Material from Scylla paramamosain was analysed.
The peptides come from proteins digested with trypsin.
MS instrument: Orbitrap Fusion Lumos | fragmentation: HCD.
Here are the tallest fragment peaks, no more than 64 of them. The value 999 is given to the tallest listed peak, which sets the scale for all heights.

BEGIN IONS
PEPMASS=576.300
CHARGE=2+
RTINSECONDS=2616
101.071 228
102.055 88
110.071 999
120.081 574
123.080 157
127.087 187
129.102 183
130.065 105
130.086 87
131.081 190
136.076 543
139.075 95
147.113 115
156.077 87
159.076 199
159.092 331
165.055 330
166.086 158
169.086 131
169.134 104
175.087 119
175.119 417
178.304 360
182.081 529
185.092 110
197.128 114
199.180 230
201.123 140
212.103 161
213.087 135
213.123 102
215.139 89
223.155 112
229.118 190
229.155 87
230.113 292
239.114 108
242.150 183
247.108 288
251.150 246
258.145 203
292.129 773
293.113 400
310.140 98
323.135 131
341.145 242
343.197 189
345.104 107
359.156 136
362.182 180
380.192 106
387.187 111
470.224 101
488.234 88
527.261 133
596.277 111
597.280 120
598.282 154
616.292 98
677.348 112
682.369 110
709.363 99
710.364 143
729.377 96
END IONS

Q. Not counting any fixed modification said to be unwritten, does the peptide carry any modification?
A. No, nothing to report.

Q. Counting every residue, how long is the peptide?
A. Length: 10 residues.

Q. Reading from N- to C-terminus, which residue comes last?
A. That is tyrosine (Y).

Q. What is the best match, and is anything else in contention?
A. {"SAVETQLIQY": 0.99}

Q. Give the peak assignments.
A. y1 = 182.081 | y2 = 310.140 | b2 = 159.076 | b3 = 258.145 | b4 = 387.187 | b5 = 488.234 | b6 = 616.292 | b7 = 729.377 | y2-H2O = 292.129 | y2-NH3 = 293.113 | b5-H2O = 470.224 | b6-H2O = 598.282 | a2 = 131.081 | int(ETQ-H2O) = 341.145 | int(TQL) = 343.197 | int(ETQ) = 359.156 | Imm-Q = 101.071 | Imm-E = 102.055 | Imm-Y = 136.076

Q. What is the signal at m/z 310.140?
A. The ion y2 gives the peak at m/z 310.140; it corresponds to the last 2 residues (QY), charge 1+.

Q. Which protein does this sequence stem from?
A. F-actin-capping protein subunit alpha (O3P69_001725, A0AAW0V3D4), residues 123 to 132.

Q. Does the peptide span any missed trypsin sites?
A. None.